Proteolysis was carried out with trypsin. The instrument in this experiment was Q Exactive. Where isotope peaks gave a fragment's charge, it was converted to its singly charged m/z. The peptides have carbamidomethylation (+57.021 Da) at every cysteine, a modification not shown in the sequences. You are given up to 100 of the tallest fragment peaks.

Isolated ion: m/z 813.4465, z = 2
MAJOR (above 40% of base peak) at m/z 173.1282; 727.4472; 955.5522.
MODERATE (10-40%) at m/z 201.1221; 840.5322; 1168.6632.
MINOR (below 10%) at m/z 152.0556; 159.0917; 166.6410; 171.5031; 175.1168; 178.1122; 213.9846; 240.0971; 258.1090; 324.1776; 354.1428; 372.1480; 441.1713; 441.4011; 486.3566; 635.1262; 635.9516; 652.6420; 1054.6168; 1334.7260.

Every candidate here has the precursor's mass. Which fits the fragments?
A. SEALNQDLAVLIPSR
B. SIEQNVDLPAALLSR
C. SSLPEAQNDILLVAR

Answer: B (SIEQNVDLPAALLSR). Match counts for b and y ions: 1 for A, 7 for B and 1 for C.

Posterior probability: 99%
Explained peaks:
175.1168,y1+
727.4472,y7+
840.5322,y8+
955.5522,y9+
1054.6168,y10+
1168.6632,y11+
201.1221,b2+
173.1282,a2+
240.0971,int(EQ-H2O)
258.1090,int(EQ)
372.1480,int(EQN)